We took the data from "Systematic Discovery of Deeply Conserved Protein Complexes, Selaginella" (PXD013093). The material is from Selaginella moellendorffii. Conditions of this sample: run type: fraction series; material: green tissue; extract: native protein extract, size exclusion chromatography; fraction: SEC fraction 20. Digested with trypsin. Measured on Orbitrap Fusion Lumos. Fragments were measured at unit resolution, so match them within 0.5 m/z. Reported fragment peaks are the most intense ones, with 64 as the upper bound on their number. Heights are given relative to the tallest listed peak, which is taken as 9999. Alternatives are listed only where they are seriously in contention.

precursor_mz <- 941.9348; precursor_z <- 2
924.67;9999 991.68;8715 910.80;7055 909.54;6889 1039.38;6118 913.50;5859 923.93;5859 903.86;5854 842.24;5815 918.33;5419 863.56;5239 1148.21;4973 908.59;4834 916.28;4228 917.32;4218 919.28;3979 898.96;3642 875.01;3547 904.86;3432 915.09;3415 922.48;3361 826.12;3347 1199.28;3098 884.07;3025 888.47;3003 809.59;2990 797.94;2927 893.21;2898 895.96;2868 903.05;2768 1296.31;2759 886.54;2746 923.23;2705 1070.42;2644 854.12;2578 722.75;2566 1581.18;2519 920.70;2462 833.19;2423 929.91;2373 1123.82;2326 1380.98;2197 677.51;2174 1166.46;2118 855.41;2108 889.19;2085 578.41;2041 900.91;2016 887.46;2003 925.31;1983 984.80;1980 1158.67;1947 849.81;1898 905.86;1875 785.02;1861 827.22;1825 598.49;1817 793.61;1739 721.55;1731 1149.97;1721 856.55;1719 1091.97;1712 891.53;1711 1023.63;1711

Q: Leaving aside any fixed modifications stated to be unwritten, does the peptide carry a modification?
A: Yes. Modification entry: oxidation on M17.

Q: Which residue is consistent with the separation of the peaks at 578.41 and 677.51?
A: Here the gap is 99.10, a match for valine (V) with its residue mass of 99.07.

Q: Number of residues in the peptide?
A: Residue count: 20.

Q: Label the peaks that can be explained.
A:
y4: 578.41
y5: 677.51
y7: 863.56
y9: 991.68
y18++: 842.24
y19++: 891.53

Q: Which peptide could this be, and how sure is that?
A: TVAGSSGSSSAGAADVM(+15.99)QQR (firm, 99%)

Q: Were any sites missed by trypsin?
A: No, none.

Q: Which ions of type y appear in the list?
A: y4, y5, y7, y9, y18 and y19.

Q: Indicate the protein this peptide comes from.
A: Deubiquitinating enzyme MINDY-3/4 conserved domain-containing protein (SELMODRAFT_271951, D8SX15), residues 484 to 503.

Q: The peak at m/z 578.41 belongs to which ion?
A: It is y4 at m/z 578.41: the last 4 residues (MQQR), charge 1+.